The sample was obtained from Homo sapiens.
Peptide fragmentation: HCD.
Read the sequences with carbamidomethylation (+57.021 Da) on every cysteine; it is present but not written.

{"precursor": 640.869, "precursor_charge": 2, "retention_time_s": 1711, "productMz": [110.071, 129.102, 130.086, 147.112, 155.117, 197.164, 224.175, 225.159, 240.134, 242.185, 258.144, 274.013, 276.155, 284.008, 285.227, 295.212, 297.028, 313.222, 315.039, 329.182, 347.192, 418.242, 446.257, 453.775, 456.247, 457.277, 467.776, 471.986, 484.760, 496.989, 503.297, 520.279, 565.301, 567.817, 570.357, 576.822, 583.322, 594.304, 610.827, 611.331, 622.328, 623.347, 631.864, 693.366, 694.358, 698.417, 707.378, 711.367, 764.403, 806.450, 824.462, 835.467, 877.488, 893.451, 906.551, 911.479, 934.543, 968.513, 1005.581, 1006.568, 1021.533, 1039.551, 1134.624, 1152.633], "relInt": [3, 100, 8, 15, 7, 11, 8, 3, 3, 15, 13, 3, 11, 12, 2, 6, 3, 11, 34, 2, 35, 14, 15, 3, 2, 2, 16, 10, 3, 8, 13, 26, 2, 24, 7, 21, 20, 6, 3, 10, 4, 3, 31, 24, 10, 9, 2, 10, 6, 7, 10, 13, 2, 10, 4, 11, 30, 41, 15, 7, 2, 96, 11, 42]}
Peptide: KLAGSLQHVAEK (0.99)
Mods: none
Molecular formula: C56H97N17O17
Explained intensity: 79%
From protein: C-type lectin domain family 1 member A (CLEC1A, Q8NC01)
Position in protein: 109-120
Taxon: Homo sapiens
Stretches of unproven order: none
Assignments:
y1-H2O 129.102
y10 1039.551
y11 1152.633
y9 968.513
y3 347.192
precursor-H2O^2 631.864
b9 934.543
y10^2 520.279
b11^2 567.817
y6-H2O 693.366
y11^2 576.822
y5 583.322
b9^2 467.776
b10 1005.581
y4 446.257
y1 147.112
b2 242.185
b8^2 418.242
b10^2 503.297
y2-H2O 258.144
b3 313.222
b11 1134.624
y2 276.155
y7 824.462
b7 698.417
b2-H2O 224.175
y1-NH3 130.086
y7-H2O 806.450
b6 570.357
b3-H2O 295.212
a9 906.551
b2-NH3 225.159
immonium H 110.071
y9^2 484.760
b5 457.277
y3-H2O 329.182
y10-H2O 1021.533
a3 285.227
y8^2 456.247